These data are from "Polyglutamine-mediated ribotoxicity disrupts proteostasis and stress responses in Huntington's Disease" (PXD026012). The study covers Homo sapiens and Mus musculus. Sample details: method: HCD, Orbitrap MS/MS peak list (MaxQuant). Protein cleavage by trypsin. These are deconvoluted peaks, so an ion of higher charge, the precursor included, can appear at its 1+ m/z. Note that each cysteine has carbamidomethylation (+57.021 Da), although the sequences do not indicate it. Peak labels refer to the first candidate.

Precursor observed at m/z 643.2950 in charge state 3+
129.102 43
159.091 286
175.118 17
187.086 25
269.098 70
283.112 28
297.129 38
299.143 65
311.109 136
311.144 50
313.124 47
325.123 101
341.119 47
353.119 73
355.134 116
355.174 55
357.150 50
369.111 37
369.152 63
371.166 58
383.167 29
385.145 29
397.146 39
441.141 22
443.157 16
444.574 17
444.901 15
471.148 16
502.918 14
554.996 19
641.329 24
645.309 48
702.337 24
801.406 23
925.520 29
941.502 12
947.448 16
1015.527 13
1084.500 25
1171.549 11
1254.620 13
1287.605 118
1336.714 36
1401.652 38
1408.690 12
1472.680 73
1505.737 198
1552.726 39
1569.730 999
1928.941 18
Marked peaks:
  175.118 y1 +R
  947.448 y8
  1084.500 y9 +H
  1254.620 y11 +GI
  1401.652 y12 +M(+15.99)
  1472.680 y13 +A
  1569.730 y14 +P
  1408.690 y13-CH4SO
  1505.737 y14-CH4SO
  341.119 b3-H2O
  355.174 int(WPA)
  159.091 immonium W
Match: DGWPAM(+15.99)GIHGDKSQQER
Estimated probability: 90%
Close rivals: none found
Modified residues: oxidation on M6; Chemical formula: C80H122N26O28S; Precursor mass error: -0.6 ppm; Intensity explained: 52%; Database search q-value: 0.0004; Observed mass: 1926.863 Da; Order not fixed by the main ion series: D1-W3, G7-I8, G10-E16